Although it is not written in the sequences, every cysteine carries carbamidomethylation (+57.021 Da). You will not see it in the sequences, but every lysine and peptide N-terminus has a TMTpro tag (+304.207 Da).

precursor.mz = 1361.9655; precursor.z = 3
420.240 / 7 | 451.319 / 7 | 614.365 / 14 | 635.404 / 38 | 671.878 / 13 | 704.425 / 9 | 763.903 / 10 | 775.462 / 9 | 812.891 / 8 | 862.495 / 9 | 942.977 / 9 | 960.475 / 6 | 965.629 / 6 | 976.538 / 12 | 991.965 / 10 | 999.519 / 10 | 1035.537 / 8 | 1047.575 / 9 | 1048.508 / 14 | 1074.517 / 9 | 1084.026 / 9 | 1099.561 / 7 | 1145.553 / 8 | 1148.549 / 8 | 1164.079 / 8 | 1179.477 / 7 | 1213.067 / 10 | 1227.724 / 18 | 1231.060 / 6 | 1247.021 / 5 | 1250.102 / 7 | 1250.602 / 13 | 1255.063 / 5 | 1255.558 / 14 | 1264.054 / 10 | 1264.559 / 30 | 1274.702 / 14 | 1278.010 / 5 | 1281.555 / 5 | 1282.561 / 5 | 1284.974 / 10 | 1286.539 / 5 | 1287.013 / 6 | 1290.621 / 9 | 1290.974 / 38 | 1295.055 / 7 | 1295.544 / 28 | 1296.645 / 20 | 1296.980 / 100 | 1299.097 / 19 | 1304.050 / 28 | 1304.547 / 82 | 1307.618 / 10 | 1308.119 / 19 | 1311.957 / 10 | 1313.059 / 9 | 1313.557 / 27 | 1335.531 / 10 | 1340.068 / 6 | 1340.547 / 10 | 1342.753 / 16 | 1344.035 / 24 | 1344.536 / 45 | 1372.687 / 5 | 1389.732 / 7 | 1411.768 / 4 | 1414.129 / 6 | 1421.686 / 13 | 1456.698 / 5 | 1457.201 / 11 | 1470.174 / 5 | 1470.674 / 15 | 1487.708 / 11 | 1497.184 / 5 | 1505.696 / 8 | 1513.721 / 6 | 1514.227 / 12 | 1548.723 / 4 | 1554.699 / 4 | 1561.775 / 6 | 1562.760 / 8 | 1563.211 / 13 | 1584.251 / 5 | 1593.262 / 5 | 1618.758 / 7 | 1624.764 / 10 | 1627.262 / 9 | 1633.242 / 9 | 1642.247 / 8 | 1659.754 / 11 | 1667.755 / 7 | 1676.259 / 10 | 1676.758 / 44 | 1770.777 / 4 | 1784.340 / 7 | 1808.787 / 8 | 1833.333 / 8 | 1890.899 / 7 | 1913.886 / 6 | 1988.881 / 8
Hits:
* DIKFDDS[Phospho]DTEQIAEEGDDNLANSAS[Phospho]PSK (strong, 95%)
PTMs: phosphorylation on S7 and phosphorylation on S25 | Chemical formula: C147[13C]21H268N36[15N]6O70P2 | Calculated mass: 4082.8704 Da | Explained intensity: 43% | Bonds covered: 17 of 27 | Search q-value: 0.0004 | From protein: 1-phosphatidylinositol 3-phosphate 5-kinase (Pikfyve, Q9Z1T6) | Residues whose order the peaks leave open: I2-K3, F4-D5, S7-D8, T9-Q11, G16-D17, N19-L20, S23-S25, P26-S27
Peak assignments: y1 451.32; y3 635.40; y6 960.48; y7 1074.52; y8 1145.55; y10 1372.69; y11 1487.71; y13 1659.75; y16 1988.88; b1 420.24; b3 965.63; b5 1227.72; b5²⁺ 614.37; b6 1342.75; b6²⁺ 671.88; b8 1624.76; b8²⁺ 812.89; b11²⁺ 991.97; b12²⁺ 1048.51; b13²⁺ 1084.03; b14²⁺ 1148.55; b15²⁺ 1213.07; b17²⁺ 1299.10; b20²⁺ 1470.17; b21²⁺ 1505.70; y4-H3PO4 704.43; y5-H3PO4 775.46; y6-H3PO4 862.50; y7-H3PO4 976.54; y8-H3PO4 1047.58; y10-H3PO4 1274.70; y11-H3PO4 1389.73; y11-NH3 1470.67; y13-H3PO4 1561.78; y14-H2O 1770.78; y16-H3PO4 1890.90; b7-H3PO4 1411.77; b8-H3PO4²⁺ 763.90; b11-H3PO4²⁺ 942.98; b12-H3PO4²⁺ 999.52; b14-H3PO4²⁺ 1099.56; b15-H3PO4²⁺ 1164.08; b17-H3PO4²⁺ 1250.10; b18-H3PO4²⁺ 1307.62; b21-H3PO4²⁺ 1456.70; b21-NH3²⁺ 1497.18; b22-H3PO4²⁺ 1513.72; b24-NH3²⁺ 1633.24; b25-H3PO4²⁺ 1676.26; b27-NH3²⁺ 1808.79; b17-H3PO4²⁺+i 1250.60; b18-H3PO4²⁺+i 1308.12; b21-H3PO4²⁺+i 1457.20; b22-H3PO4²⁺+i 1514.23

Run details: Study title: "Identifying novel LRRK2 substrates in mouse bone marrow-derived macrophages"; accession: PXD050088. Sampled organism(s): Mus musculus. Sample conditions: material: bone marrow-derived macrophages. Protein cleavage by trypsin. Mass spectrometer Orbitrap Eclipse, fragmentation CID.